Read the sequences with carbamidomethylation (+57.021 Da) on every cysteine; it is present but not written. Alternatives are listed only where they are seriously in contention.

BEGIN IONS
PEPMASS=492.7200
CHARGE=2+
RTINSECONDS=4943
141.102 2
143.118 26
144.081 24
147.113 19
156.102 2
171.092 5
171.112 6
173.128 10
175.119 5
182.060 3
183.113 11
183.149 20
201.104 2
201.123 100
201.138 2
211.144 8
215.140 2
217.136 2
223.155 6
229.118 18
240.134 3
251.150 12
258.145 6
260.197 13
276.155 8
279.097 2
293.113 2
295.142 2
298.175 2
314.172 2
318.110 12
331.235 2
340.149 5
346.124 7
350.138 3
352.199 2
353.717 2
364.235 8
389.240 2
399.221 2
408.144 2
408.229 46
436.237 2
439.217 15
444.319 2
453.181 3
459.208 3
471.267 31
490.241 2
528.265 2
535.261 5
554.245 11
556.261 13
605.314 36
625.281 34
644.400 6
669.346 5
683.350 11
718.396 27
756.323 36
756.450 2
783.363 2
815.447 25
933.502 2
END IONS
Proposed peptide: DLMADYEK - high, 99%
Mods: none
Molecular formula: C42H65N9O16S
Calculated mass: 983.4270 Da
Mass error: -1.6 ppm
Share of listed intensity explained: 37%
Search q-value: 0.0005
Assignments: 147.113 -> y1; 276.155 -> y2; 439.217 -> y3; 554.245 -> y4; 625.281 -> y5; 756.323 -> y6; 229.118 -> b2; 258.145 -> y2-H2O; 201.123 -> a2; 318.110 -> internal-MAD
Likely also present: GLPLSEEIK, 2+, precursor 493.28. Ions: 171.112 -> b2; 260.197 -> y2; 389.240 -> y3; 605.314 -> y5; 718.396 -> y6; 815.447 -> y7

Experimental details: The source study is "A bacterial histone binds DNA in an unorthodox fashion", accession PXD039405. Sample details: organism: Bdellovibrio bacteriovorus; material: cells; extract: whole cell extract; method: Q Exactive, HCD, 120 min gradient. Digestion protease: trypsin. Fragmentation type: HCD.